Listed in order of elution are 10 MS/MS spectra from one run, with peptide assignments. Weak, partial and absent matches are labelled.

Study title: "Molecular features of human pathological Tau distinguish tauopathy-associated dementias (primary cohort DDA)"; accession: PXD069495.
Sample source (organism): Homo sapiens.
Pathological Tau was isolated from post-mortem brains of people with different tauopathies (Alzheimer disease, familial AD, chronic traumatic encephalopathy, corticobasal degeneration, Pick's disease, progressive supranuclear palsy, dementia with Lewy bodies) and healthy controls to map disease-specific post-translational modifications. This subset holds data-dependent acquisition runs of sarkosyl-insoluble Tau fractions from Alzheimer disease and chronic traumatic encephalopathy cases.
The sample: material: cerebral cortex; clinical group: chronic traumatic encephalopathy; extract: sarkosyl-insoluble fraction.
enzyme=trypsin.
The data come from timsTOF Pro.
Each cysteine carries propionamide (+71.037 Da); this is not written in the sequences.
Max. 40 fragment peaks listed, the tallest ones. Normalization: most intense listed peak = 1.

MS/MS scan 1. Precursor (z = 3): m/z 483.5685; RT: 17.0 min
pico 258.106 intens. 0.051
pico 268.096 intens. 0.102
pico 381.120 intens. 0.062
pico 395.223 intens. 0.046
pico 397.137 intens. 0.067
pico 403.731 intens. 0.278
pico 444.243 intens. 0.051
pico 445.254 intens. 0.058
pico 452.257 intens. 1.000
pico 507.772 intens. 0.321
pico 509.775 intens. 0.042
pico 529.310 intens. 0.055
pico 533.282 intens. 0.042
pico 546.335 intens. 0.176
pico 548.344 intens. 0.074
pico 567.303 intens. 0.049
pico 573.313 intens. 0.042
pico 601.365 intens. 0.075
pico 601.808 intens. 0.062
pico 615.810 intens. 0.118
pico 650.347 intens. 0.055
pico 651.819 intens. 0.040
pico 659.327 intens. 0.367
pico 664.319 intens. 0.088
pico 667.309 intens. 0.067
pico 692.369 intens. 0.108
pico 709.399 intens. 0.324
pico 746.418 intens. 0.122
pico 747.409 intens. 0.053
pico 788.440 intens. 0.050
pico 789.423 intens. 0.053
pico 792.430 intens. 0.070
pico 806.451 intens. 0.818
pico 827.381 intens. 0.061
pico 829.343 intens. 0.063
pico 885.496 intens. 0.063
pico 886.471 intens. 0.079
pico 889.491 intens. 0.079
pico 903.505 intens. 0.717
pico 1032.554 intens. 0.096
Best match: none found

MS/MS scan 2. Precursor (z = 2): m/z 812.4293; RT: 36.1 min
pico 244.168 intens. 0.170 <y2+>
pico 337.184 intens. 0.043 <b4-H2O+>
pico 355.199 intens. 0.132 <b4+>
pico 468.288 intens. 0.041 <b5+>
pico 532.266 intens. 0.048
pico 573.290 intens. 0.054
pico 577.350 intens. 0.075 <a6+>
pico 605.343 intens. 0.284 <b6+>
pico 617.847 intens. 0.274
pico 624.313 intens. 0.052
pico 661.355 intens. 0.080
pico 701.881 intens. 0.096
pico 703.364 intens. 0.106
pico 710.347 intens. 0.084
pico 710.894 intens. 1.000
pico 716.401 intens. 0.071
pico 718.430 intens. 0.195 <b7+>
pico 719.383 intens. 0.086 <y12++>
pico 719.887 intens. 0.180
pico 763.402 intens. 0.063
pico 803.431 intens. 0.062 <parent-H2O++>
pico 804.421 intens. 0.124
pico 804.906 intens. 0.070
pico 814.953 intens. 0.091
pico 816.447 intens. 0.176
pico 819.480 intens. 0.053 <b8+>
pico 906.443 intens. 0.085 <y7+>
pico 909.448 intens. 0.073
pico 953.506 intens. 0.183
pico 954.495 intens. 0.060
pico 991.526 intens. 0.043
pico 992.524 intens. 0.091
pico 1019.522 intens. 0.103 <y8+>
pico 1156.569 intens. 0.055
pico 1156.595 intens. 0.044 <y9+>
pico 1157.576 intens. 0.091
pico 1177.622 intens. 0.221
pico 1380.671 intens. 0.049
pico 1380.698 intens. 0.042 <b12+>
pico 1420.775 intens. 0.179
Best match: VSPAIHITAAT[+203.0794]DPK [35%]; alternatively something else [65%]

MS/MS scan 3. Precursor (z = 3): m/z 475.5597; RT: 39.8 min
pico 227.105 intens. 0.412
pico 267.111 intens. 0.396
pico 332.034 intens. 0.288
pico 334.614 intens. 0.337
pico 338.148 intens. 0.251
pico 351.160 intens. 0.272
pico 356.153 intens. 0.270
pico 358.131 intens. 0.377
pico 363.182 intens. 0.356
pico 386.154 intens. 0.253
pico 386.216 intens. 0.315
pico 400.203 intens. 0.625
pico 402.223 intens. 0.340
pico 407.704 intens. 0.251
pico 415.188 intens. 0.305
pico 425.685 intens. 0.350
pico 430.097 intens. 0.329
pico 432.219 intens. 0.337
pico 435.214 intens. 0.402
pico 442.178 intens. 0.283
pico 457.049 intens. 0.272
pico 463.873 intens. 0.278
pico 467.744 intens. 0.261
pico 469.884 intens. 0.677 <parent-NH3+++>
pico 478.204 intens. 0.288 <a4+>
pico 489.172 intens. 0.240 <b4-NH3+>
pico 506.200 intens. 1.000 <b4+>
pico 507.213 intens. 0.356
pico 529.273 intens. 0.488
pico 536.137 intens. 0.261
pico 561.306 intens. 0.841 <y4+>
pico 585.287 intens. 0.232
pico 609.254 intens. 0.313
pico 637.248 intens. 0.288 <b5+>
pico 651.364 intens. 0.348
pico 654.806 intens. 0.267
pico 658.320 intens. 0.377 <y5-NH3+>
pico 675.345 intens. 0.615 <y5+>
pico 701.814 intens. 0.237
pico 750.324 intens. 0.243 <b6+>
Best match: [-18.0106]-EQEHMINWVEK [30%]; alternatively something else [70%]

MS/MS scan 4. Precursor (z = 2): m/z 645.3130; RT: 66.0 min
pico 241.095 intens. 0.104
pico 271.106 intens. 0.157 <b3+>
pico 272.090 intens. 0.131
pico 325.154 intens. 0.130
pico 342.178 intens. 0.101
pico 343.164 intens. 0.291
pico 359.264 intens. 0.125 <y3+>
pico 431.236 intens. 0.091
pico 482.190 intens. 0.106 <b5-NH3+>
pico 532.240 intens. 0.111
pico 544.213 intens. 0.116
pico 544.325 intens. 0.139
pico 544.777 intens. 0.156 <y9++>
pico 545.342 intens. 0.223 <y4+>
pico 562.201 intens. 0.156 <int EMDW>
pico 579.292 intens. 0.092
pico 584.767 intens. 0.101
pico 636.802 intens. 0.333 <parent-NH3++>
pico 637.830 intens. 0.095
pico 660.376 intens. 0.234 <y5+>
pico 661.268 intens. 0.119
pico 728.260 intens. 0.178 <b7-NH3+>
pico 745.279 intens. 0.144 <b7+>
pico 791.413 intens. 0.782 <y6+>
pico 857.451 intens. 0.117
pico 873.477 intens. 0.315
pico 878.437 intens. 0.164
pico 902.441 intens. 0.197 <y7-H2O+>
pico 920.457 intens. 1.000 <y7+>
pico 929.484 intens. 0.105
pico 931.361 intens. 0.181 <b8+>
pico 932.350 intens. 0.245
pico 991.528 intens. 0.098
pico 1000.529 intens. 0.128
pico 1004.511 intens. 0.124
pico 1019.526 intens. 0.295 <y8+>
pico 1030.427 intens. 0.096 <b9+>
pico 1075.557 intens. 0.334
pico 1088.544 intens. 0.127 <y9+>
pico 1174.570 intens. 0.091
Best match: SNS[-18.0106]VEMDWVLK [85%]; alternatively something else [15%]

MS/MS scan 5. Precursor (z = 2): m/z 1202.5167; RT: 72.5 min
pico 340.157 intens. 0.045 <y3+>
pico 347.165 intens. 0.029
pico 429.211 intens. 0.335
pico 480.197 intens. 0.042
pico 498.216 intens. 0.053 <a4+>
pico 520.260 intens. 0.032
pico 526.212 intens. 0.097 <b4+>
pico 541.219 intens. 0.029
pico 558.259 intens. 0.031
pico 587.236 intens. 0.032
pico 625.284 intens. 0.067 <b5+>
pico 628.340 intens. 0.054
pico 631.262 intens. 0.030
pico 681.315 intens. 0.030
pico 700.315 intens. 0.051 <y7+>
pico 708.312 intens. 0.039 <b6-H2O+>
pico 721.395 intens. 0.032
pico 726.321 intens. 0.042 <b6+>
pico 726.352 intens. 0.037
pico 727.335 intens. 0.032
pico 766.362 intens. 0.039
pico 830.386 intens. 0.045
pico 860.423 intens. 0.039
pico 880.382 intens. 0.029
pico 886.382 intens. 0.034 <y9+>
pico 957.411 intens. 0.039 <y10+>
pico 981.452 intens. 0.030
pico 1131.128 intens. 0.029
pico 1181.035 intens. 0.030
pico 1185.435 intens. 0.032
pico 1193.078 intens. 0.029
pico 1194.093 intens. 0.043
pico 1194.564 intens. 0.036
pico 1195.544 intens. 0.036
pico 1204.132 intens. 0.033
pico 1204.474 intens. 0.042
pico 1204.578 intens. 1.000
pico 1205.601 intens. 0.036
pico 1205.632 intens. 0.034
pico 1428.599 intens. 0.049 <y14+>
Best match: CFGFVTYSNVEEADAAM[+15.9949]AASPH [85%]; alternatively something else [15%]

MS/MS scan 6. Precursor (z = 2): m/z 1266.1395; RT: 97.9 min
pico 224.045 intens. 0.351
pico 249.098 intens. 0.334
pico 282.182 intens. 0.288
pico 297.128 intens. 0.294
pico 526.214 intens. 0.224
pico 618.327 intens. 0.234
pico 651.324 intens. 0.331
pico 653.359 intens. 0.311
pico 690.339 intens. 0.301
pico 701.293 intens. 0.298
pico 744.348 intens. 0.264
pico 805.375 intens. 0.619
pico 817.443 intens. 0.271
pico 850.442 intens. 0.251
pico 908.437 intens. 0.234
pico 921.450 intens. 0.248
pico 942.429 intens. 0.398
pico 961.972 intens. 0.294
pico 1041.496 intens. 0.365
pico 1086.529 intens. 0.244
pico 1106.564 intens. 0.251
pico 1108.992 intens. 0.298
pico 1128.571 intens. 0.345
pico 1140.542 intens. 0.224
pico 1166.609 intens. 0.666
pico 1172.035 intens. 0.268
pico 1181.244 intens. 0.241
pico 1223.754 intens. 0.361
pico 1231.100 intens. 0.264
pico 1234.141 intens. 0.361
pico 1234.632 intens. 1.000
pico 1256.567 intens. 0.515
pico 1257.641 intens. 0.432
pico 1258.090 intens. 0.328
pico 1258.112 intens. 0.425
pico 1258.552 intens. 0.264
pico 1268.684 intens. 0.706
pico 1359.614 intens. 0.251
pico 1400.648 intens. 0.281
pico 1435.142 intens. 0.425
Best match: unknown

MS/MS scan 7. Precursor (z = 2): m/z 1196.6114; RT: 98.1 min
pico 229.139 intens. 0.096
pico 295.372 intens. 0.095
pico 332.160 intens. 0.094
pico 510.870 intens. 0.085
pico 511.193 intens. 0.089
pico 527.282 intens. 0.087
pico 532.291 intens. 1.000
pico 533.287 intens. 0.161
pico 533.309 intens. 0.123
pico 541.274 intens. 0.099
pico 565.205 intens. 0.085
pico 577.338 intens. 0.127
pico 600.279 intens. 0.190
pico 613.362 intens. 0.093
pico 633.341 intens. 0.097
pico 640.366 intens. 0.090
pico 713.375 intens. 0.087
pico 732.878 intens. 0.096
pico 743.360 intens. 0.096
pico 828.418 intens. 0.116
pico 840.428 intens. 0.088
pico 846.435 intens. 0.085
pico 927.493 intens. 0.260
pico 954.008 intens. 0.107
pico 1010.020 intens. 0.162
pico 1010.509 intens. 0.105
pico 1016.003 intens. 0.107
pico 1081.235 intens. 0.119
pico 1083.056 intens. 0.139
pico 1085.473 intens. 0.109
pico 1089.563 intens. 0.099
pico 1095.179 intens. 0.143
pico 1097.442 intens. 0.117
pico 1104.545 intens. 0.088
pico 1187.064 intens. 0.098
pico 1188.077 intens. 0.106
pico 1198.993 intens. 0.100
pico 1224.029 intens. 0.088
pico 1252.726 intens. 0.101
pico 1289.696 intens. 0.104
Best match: none found

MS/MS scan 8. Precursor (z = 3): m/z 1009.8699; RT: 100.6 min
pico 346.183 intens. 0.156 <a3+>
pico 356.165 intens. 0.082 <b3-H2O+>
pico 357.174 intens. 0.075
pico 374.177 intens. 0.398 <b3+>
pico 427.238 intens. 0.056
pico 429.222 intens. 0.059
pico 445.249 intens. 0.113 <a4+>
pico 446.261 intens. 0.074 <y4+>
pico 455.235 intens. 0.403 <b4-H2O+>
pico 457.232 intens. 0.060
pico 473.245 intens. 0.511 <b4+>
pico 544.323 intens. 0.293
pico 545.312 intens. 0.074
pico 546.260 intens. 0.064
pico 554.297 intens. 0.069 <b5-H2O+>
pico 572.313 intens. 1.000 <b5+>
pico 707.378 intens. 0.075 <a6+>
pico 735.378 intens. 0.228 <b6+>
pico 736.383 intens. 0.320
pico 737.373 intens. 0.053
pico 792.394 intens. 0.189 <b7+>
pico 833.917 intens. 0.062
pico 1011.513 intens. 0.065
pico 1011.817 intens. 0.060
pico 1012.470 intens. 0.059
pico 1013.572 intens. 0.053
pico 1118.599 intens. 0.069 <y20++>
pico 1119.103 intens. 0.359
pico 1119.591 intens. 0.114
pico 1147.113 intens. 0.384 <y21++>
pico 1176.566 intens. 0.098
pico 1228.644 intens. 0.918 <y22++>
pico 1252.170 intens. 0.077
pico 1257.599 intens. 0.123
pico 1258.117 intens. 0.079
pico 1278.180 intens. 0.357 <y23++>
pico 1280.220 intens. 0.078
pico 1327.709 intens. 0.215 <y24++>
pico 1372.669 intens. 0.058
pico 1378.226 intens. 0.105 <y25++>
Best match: [+27.9949]-MITVVYGPDLVNISHLNLVAFQEEVAK [40%]; alternatively something else [60%]

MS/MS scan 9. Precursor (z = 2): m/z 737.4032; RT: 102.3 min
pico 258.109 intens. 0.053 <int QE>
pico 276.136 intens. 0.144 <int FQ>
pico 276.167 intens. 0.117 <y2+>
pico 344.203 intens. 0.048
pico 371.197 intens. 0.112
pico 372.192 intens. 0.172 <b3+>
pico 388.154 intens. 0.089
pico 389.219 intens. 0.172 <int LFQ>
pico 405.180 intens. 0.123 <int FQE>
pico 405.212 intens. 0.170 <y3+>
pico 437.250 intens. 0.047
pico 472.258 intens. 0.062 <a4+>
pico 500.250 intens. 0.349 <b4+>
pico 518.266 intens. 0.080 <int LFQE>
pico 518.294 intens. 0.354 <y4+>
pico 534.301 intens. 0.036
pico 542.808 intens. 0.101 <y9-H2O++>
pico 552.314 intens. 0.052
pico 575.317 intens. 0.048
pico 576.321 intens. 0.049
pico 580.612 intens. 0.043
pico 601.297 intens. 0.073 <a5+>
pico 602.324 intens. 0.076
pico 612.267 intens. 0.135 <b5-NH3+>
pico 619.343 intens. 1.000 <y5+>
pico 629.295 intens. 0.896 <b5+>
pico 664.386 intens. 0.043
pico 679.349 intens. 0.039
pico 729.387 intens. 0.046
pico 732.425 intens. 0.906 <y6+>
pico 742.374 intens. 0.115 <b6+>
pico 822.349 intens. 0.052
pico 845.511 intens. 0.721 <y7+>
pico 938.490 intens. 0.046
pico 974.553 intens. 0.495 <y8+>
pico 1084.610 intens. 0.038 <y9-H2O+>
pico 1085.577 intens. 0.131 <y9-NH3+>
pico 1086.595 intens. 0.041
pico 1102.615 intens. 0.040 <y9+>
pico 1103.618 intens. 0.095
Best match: [-18.0106]-ELFQELLTLETR [75%]; alternatively something else [25%]

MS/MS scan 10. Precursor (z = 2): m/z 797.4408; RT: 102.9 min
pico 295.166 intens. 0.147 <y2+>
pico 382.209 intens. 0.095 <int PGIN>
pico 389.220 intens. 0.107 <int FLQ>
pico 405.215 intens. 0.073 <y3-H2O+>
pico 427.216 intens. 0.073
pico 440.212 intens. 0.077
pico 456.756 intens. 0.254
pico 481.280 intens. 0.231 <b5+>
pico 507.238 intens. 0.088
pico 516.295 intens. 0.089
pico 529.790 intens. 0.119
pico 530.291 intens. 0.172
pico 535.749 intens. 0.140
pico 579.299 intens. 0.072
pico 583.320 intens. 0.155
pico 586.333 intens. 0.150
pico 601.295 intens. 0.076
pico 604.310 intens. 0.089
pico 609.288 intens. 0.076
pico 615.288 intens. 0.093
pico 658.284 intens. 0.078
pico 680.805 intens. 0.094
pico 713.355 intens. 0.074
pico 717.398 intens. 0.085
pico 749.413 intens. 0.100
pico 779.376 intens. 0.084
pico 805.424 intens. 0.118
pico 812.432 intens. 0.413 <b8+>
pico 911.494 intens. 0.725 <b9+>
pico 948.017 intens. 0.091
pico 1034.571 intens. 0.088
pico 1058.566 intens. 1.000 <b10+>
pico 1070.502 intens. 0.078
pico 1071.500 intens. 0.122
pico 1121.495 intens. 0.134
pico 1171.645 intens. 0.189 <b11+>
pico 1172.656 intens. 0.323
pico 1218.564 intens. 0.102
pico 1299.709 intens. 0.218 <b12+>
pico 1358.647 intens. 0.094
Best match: VPGINPSFVFLQLY [90%]